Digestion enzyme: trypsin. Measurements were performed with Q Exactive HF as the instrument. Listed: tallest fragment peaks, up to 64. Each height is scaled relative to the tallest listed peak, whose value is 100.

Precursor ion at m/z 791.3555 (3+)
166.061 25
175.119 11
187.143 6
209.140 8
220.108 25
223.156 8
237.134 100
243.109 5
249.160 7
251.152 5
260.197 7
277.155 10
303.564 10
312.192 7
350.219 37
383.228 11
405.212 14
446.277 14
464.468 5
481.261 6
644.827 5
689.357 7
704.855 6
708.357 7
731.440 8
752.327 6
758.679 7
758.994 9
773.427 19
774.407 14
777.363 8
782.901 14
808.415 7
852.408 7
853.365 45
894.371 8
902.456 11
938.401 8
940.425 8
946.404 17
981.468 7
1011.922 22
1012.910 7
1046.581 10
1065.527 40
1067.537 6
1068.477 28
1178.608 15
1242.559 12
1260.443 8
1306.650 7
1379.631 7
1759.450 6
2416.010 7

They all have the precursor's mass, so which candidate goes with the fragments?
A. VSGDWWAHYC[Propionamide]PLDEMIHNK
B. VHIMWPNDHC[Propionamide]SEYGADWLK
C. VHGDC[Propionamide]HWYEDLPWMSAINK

B

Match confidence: 0.99
What each peak is: 237.134 is b2; 853.365 is y14(2+); 350.219 is b3; 1068.477 is y17(2+); 1011.922 is y16(2+); 946.404 is y15(2+); 446.277 is y3; 1242.559 is y10; 223.156 is internal-HI-28; 209.140 is a2; 689.357 is y6; 981.468 is y8; 852.408 is y7; 260.197 is y2; 1379.631 is y11; 481.261 is b4; 251.152 is internal-HI